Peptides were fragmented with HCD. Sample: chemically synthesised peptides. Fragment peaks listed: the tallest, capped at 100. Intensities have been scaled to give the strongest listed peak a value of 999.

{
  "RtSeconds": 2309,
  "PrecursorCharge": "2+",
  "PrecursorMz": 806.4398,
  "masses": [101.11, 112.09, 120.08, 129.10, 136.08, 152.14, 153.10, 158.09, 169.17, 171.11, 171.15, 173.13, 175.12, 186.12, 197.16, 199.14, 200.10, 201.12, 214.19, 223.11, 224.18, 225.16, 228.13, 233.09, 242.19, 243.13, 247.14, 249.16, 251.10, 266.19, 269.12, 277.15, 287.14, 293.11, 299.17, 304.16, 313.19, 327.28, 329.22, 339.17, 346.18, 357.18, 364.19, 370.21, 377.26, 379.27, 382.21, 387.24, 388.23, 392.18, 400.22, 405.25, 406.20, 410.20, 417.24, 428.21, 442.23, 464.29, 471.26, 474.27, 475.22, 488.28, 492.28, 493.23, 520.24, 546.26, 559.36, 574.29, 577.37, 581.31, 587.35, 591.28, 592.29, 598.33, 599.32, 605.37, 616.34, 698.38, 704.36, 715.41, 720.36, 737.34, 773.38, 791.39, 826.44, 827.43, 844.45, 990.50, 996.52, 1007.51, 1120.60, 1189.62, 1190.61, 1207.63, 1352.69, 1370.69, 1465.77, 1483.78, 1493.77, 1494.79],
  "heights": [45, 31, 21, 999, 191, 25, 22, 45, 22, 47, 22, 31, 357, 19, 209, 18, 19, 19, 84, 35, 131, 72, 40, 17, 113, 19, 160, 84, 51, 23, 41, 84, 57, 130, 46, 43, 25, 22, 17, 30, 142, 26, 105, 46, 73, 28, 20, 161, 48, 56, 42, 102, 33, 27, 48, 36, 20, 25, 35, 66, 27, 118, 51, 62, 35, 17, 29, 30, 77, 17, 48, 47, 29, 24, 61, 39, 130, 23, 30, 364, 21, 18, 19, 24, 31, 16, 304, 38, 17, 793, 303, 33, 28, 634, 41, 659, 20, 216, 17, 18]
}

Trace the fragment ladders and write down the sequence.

A precursor at m/z 806.4398 with charge 2+ means a neutral mass of 1610.865 Da.

y ions in order from the C-terminus, measured from water plus a proton (19.018):
y1 175.12: +156.10 = R
y2 304.16: +129.04 = E
y3 417.24: +113.08 = L/I
y4 488.28: +71.04 = A
y5 616.34: +128.06 = Q
y6 715.41: +99.07 = V
y7 844.45: +129.04 = E
y8 1007.51: +163.06 = Y
y9 1120.60: +113.09 = L/I
y10 1207.63: +87.03 = S
y11 1370.69: +163.06 = Y
y12 1483.78: +113.09 = L/I
Gap between the last y ion and the whole peptide (MH+): 128.09 = K

b ladder, read from the N-terminal end, beginning with a proton (1.007):
b2 242.19: +241.18 = a mass that would fit K + L/I
b3 405.25: +163.06 = Y
b4 492.28: +87.03 = S
b5 605.37: +113.09 = L/I

Result: KLYSIYEVQALER, 1610.867 Da (calculated). The masses do not tell L from I, so that choice is not read from the ladders.

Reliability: near certain
Peak labels: 175.12 y1+, 304.16 y2+, 417.24 y3+, 488.28 y4+, 616.34 y5+, 715.41 y6+, 844.45 y7+, 1007.51 y8+, 1120.60 y9+, 1207.63 y10+, 1370.69 y11+, 1483.78 y12+, 242.19 b2+, 405.25 b3+, 492.28 b4+, 605.37 b5+, 598.33 b10++, 158.09 y1-NH3+, 287.14 y2-NH3+, 400.22 y3-NH3+, 471.26 y4-NH3+, 599.32 y5-NH3+, 698.38 y6-NH3+, 826.44 y7-H2O+, 827.43 y7-NH3+, 990.50 y8-NH3+, 1189.62 y10-H2O+, 1190.61 y10-NH3+, 1352.69 y11-H2O+, 1465.77 y12-H2O+, 224.18 b2-H2O+, 225.16 b2-NH3+, 387.24 b3-H2O+, 388.23 b3-NH3+, 474.27 b4-H2O+, 587.35 b5-H2O+, 101.11 a1+, 214.19 a2+, 377.26 a3+, 464.29 a4+, 577.37 a5+, 173.13 internal SI-CO, 200.10 internal QA, 201.12 internal SI, 223.11 internal YS-CO, 228.13 internal VQ, 233.09 internal YS-H2O, 243.13 internal LE, 249.16 internal LY-CO, 251.10 internal YS, 277.15 internal LY, 293.11 internal YE, 299.17 internal VQA, 313.19 internal QAL, 339.17 internal EVQ-H2O, 346.18 internal LYS-H2O, 357.18 internal EVQ, 364.19 internal LYS, 392.18 internal YEV, 406.20 internal IYE, 428.21 internal EVQA, 442.23 internal QALE, 493.23 internal SIYE, 520.24 internal YEVQ, 112.09 imm. R-NH3, 136.08 imm. Y